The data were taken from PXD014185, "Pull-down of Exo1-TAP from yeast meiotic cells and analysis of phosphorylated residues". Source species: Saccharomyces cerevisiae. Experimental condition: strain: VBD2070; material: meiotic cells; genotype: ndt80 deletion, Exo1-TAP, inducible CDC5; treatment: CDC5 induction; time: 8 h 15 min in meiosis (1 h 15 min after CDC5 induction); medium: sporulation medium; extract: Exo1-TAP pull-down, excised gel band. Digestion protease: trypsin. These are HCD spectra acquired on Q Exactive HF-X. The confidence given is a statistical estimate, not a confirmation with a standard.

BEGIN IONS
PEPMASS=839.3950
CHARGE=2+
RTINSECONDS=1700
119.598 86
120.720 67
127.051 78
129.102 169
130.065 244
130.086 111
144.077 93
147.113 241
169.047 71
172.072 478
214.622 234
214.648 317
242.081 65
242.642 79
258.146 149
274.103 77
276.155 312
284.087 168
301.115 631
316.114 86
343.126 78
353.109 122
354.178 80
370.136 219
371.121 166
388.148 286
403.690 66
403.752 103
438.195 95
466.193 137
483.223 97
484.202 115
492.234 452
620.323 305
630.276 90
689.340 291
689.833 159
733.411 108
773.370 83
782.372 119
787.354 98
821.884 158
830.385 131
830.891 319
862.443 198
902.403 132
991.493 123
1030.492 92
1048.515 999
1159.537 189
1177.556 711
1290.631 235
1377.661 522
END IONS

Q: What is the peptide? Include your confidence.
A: NGESLEGEEIKSEEK
Est. probability: 0.99

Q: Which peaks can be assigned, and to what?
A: 147.113 -> y1; 276.155 -> y2; 492.234 -> y4; 620.323 -> y5; 733.411 -> y6; 862.443 -> y7; 991.493 -> y8; 1048.515 -> y9; 1177.556 -> y10; 1290.631 -> y11; 1377.661 -> y12; 689.340 -> y12++; 782.372 -> y14++; 172.072 -> b2; 301.115 -> b3; 388.148 -> b4; 630.276 -> b6; 129.102 -> y1-H2O; 130.086 -> y1-NH3; 258.146 -> y2-H2O; 1030.492 -> y9-H2O; 1159.537 -> y10-H2O; 773.370 -> y14-H2O++; 284.087 -> b3-NH3; 370.136 -> b4-H2O; 371.121 -> b4-NH3; 483.223 -> b5-H2O; 484.202 -> b5-NH3; 144.077 -> a2; 830.385 -> p-H2O++; 830.891 -> p-NH3++; 274.103 -> GES internal; 316.114 -> EGE internal

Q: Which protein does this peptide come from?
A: 26S proteasome regulatory subunit RPN1 (RPN1, P38764), residues 692 to 706.

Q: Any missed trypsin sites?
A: The number of missed sites is 1: after K11.

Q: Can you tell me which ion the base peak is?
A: For m/z 1048.515, the assignment is y9: the last 9 residues (GEEIKSEEK), charge 1+.